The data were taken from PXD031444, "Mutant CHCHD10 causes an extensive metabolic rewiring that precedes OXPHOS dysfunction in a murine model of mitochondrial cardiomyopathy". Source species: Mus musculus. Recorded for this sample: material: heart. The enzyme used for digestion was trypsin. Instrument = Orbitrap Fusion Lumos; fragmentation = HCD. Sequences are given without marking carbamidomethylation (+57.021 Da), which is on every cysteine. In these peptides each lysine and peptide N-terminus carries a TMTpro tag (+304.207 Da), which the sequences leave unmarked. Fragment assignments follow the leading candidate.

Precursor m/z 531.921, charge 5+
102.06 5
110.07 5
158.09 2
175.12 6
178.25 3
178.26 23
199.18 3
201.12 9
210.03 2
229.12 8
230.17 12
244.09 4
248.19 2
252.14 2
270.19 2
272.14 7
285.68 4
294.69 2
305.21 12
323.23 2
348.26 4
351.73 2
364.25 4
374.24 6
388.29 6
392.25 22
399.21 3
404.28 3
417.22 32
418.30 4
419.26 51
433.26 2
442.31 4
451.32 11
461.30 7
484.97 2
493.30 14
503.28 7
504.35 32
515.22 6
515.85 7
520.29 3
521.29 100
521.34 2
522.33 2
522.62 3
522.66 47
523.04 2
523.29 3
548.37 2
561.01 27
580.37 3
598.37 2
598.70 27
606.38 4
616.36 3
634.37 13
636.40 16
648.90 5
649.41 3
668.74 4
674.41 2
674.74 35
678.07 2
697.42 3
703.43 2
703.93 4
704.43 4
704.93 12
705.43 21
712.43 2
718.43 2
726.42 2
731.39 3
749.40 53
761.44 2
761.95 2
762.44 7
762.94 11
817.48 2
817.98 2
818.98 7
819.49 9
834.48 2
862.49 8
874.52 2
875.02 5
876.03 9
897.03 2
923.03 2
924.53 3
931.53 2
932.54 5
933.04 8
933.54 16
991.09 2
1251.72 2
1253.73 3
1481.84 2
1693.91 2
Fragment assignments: 451.32 [y1 +K] | 442.31 [y2++ +K] | 515.85 [y3++ +F] | 580.37 [y4++ +E] | 648.90 [y5++ +H] | 484.97 [y6+++ +R] | 522.66 [y7+++ +I] | 561.01 [y8+++ +D] | 598.70 [y9+++ +L] | 636.40 [y10+++ +L] | 674.74 [y11+++ +D] | 712.43 [y12+++ +I] | 392.25 [b1 +S] | 521.29 [b2 +E] | 634.37 [b3 +I] | 749.40 [b4 +D] | 862.49 [b5 +L] | 718.43 [y6-NH3++] | 503.28 [b2-H2O] | 616.36 [b3-H2O] | 731.39 [b4-H2O] | 364.25 [a1] | 493.30 [a2] | 606.38 [a3] | 201.12 [internal ID-CO] | 229.12 [internal ID] | 270.19 [internal IR] | 102.06 [imm. E] | 110.07 [imm. H] | 305.21 [cleaved tag]
Shortlist:
- SEIDLLDIRHEFKK (99%)
Bond coverage: 13 of 13 | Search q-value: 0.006 | From protein: Annexin A3 (Anxa3, O35639) | Neutral mass: 2654.569 Da